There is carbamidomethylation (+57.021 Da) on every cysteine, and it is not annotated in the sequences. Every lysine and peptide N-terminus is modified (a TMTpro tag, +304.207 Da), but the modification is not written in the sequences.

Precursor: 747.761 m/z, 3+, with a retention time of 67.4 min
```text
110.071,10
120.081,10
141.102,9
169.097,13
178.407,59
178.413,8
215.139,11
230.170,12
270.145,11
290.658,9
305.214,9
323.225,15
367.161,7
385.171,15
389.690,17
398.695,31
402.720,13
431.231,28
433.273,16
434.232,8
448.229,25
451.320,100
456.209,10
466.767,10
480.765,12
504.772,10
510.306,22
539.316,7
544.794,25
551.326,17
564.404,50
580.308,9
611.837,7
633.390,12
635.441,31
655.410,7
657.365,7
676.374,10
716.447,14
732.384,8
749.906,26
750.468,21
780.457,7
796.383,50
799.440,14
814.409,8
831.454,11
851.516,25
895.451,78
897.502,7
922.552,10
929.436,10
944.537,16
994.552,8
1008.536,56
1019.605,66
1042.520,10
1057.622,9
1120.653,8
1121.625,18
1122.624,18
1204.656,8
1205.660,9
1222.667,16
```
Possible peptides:
1. QM[Oxidation]TDVLLTPATDALK [0.99]
Formula: C86[13C]14H171N19[15N]4O31S | Explained intensity: 60% | Backbone bonds with an ion: 13 of 14 | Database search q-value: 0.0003 | Protein match: Nuclear pore complex protein Nup93 (NUP93, Q8N1F7) | Residues: 229-243 | Protein's organism: Homo sapiens | Measured neutral mass: 2240.261 Da | Order not shown by the fragments: T3-D4
What each peak is: 141.102 internal PA-CO, 169.097 internal PA, 215.139 internal LT, 270.145 internal TPA, 305.214 intact tag, 385.171 internal PATD, 433.273 b1, 451.320 y1, 456.209 internal PATDA, 510.306 y7²⁺, 564.404 y2, 580.308 b2, 635.441 y3, 732.384 b4-CH4SO, 750.468 y4, 796.383 b4, 831.454 b5-CH4SO, 851.516 y5, 895.451 b5, 922.552 y6, 944.537 b6-CH4SO, 1008.536 b6, 1019.605 y7, 1057.622 b7-CH4SO, 1120.653 y8, 1121.625 b7, 1122.624 b7 M+1, 1204.656 b8-H2O, 1205.660 b8-H2O M+1, 1222.667 b8

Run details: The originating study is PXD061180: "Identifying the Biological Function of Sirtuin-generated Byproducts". Sample organism: Homo sapiens. Conditions of this sample: strain: HCT116; material: cell lysate; extract: soluble fraction after 48-58 °C heat gradient; multiplexed treatments: water control, O-acetyl-ADP-ribose, ADP-ribose, nicotinamide, NAD, AMP (1 mM each). Proteolysis was carried out with trypsin. The fragmentation method was HCD, and the measurements were made on Orbitrap Fusion Lumos.